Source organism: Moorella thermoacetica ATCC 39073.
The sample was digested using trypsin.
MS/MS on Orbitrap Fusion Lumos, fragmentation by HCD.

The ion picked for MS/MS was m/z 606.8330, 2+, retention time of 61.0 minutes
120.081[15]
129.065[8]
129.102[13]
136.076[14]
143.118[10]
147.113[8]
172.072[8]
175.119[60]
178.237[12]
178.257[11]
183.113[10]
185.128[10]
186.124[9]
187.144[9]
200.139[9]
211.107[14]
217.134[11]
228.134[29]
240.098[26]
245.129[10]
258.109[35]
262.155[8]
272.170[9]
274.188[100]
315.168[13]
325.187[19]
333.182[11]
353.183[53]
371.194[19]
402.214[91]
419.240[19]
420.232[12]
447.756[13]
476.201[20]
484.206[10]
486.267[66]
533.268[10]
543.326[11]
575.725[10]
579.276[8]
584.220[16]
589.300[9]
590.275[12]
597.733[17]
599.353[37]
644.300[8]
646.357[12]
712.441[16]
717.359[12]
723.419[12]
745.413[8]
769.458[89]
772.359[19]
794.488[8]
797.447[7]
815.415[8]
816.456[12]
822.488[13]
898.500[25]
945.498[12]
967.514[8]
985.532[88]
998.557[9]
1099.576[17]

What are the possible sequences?
INSEGLIPDVR
Probability correct: 99%
Alternatives: none

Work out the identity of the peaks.
y1 = 175.119, y2 = 274.188, y4 = 486.267, y5 = 599.353, y6 = 712.441, y7 = 769.458, y8 = 898.500, y9 = 985.532, y10 = 1099.576, b2 = 228.134, b3 = 315.168, y9-H2O = 967.514, b2-NH3 = 211.107, b5-NH3 = 484.206, a2 = 200.139
Likely co-fragmented peptide: RDDGSLAGVEAVIDKDR, charge 3, m/z 605.98; its peaks: y4 = 533.268, b6 = 644.300, y5 = 646.357, b8 = 772.359, y7 = 816.456, y8 = 945.498